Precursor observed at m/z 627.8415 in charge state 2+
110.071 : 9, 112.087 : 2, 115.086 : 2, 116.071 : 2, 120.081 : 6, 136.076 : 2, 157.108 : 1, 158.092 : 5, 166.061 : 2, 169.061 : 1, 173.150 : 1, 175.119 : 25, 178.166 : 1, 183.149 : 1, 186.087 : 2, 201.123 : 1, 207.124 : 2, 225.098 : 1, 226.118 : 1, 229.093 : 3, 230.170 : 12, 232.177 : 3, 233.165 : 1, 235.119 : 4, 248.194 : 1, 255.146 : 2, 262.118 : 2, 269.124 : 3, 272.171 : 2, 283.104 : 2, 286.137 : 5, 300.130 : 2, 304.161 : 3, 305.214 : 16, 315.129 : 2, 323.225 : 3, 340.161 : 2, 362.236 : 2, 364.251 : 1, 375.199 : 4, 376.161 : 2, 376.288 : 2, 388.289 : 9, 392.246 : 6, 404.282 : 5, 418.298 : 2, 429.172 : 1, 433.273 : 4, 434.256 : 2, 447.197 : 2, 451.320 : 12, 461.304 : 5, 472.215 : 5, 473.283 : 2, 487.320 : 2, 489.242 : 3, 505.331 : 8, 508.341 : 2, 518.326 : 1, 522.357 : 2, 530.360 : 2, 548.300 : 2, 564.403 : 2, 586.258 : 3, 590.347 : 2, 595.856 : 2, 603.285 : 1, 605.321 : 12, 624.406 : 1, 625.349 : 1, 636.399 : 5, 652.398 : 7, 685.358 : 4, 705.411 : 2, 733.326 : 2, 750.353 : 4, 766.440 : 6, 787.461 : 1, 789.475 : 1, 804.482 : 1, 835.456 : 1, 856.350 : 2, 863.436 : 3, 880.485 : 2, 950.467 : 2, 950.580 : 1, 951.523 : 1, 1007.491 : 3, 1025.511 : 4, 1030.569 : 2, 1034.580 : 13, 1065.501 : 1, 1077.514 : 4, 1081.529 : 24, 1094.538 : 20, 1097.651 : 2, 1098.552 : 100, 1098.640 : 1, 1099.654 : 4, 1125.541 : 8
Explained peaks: 175.119 is y1 | 304.161 is y2 | 375.199 is y3 | 489.242 is y4 | 603.285 is y5 | 750.353 is y6 | 863.436 is y7 | 392.246 is b1 | 505.331 is b2 | 652.398 is b3 | 766.440 is b4 | 880.485 is b5 | 951.523 is b6 | 157.108 is y1-H2O | 158.092 is y1-NH3 | 472.215 is y4-NH3 | 586.258 is y5-NH3 | 733.326 is y6-NH3 | 487.320 is b2-H2O | 364.251 is a1 | 624.406 is a3 | 300.130 is NNA internal | 315.129 is NAE internal | 376.161 is FNN internal | 429.172 is NNAE internal | 447.197 is FNNA internal | 112.087 is Imm-R-NH3 | 120.081 is Imm-F | 305.214 is tag ion
Interpretation: (tmtpro)-SLFNNAER
Reliability: 0.99
Molecular formula: C48[13C]7H88N14[15N]2O17
Calculated monoisotopic mass: 1253.6689 Da
Mass error: -0.4 ppm
Matched intensity: 26%
Bonds covered: 7 of 7
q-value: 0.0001
Residues whose order the peaks leave open: none

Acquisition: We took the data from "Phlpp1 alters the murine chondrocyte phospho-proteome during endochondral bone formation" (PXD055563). This one is from Mus musculus. Conditions of this sample: material: chondrocytes; extract: total protein (unenriched); fraction: 07. Peptides were generated by digestion with trypsin. Instrument of acquisition: Orbitrap Fusion Lumos.